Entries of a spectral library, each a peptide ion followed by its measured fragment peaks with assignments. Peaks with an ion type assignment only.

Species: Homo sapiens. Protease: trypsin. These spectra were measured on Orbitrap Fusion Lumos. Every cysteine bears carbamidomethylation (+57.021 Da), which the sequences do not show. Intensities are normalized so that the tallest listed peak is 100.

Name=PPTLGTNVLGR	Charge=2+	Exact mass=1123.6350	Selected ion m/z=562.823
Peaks
(171.112 : 19)[int LG] (175.119 : 22)[y1] (181.097 : 19)[int PT-H2O] (187.144 : 13)[int TL-CO] (199.108 : 25)[int PT] (215.138 : 9)[int TL] (232.139 : 12)[y2] (268.166 : 12)[a3] (296.160 : 10)[b3] (514.302 : 69)[y10++]
(553.821 : 15)[p-H2O++] (558.339 : 18)[y5] (659.383 : 14)[y6] (716.407 : 100)[y7] (829.493 : 71)[y8] (930.541 : 79)[y9] (1027.594 : 84)[y10]
$$$$
Reliability: near certain, 99%

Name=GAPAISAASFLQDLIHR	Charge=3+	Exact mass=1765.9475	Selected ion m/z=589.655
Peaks
(175.118 : 99)[y1] (226.118 : 29)[b3] (282.181 : 53)[int PAI] (425.262 : 40)[y3] (538.347 : 48)[y4] (635.848 : 47)[y11++] (653.366 : 96)[y5] (679.366 : 53)[y12++] (735.913 : 59)[y13++] (771.423 : 72)[y14++]
(781.430 : 100)[y6] (894.513 : 82)[y7] (1041.586 : 49)[y8] (1128.608 : 86)[y9] (1199.656 : 49)[y10]
$$$$
Reliability: near certain, 99%

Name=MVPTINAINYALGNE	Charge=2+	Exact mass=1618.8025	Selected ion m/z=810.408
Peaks
(136.075 : 69)[immonium Y] (148.060 : 36)[y1] (203.121 : 100)[a2] (231.116 : 36)[b2] (245.076 : 43)[y2-NH3] (262.103 : 71)[y2] (285.157 : 21)[int LGN] (294.182 : 35)[int PTI-H2O] (299.173 : 19)[int INA] (302.099 : 31)[y3-NH3]
(312.191 : 13)[int PTI] (319.125 : 41)[y3] (349.151 : 32)[int NYA] (415.183 : 34)[y4-NH3] (426.236 : 27)[int PTIN] (432.208 : 35)[y4] (462.233 : 27)[int AINY] (486.220 : 14)[y5-NH3] (497.273 : 56)[int PTINA] (503.244 : 17)[y5]
(610.356 : 40)[int PTINAI] (727.388 : 19)[b7] (954.493 : 23)[b9] (1117.583 : 17)[b10] (1188.588 : 22)[b11]
$$$$
Reliability: near certain, 99%

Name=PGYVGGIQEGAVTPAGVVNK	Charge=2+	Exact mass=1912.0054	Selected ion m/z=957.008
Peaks
(155.080 : 36)[b2] (169.097 : 14)[int PA] (226.117 : 30)[int PAG] (261.152 : 36)[y2] (318.141 : 92)[b3] (325.185 : 20)[int PAGV] (360.221 : 35)[y3] (516.309 : 25)[y5] (531.245 : 18)[b6] (616.338 : 38)[a7]
(644.329 : 26)[b7] (684.393 : 100)[y7] (772.381 : 23)[b8] (785.439 : 40)[y8] (901.429 : 24)[b9] (1012.565 : 40)[y11] (1029.483 : 30)[b11] (1128.563 : 31)[b12] (1141.599 : 24)[y12] (1229.582 : 45)[b13]
(1252.636 : 21)[y13-NH3] (1269.650 : 25)[y13] (1496.768 : 41)[y16]
$$$$
Reliability: near certain, 99%